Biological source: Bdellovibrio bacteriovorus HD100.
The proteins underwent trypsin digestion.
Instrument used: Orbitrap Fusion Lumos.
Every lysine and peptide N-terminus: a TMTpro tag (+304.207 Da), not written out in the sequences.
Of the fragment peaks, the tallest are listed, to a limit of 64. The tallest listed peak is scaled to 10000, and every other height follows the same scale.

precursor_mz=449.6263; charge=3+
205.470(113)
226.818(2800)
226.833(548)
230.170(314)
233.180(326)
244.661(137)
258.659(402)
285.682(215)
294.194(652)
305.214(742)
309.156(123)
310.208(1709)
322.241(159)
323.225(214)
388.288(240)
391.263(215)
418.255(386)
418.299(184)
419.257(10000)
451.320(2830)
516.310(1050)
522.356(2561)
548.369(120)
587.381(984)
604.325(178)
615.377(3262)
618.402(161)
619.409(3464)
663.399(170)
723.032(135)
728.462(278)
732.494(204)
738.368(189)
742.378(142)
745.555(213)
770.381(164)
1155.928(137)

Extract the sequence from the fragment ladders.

The precursor ion (m/z 449.6263, charge 3+) has a neutral mass of 1345.857 Da.

y series from the C-terminal end, starting value H2O + H+ (19.018):
y1 451.320: +432.302 = K(+304.21)
y2 522.356: +71.036 = A
y3 619.409: +97.053 = P
y4 732.494: +113.085 = L/I
Beyond the last y ion, up to the whole peptide (MH+): 614.37 = a gap of unknown composition

b ladder (N-terminus first), start = proton (1.007):
b1 419.257: +418.250 = N with the terminal +304.21
b2 516.310: +97.053 = P
b3 615.377: +99.067 = V
b4 728.462: +113.085 = L/I
Whole peptide (MH+, less water) minus the last b ion: 600.39 = a gap of unknown composition

Sequence matched: NPVIPAK (theoretical mass 1345.858 Da). The steps do not tell L from I, so the letters chosen there are not shown by the ladders.

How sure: almost certain, 99%
Ion assignments: whole tag 305.214, y3(2+) 310.208, a1 391.263, b1 419.257, y1 451.320, b2 516.310, y2 522.356, a3 587.381, b3 615.377, y3 619.409, b4 728.462, y4 732.494